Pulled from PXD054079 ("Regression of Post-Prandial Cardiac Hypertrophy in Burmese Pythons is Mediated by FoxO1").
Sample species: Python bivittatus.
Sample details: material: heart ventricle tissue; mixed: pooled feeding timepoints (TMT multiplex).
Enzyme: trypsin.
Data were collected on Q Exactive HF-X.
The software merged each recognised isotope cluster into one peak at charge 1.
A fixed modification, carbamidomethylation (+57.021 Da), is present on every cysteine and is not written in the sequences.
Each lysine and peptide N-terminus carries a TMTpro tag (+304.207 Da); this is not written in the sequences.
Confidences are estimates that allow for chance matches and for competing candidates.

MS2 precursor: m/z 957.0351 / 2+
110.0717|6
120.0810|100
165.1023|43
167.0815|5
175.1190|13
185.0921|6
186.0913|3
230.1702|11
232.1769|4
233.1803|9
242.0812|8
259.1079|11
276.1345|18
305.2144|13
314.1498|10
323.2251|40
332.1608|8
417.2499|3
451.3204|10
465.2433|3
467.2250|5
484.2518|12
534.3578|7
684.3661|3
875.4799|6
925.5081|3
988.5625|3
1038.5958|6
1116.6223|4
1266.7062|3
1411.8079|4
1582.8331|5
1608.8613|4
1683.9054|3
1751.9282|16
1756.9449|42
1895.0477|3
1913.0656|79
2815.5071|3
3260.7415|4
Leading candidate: PGSTVELQLSLPPDR
Confidence: 0.90
Formula: C78[13C]7H142N20[15N]2O27; Error: -1.8 ppm; Backbone bonds with an ion: 7 of 14; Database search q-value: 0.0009; Order not fixed by the main ion series: P1-T4, V5-E6, S10-L11, P12-D14
Annotated peaks: y1 = 175.1190; y4 = 484.2518; y6 = 684.3661; y8 = 925.5081; y9 = 1038.5958; y11 = 1266.7062; b6 = 875.4799; b7 = 988.5625; b8 = 1116.6223; y4-NH3 = 467.2250; b11-H2O = 1411.8079; precursor = 1913.0656; whole tag = 305.2144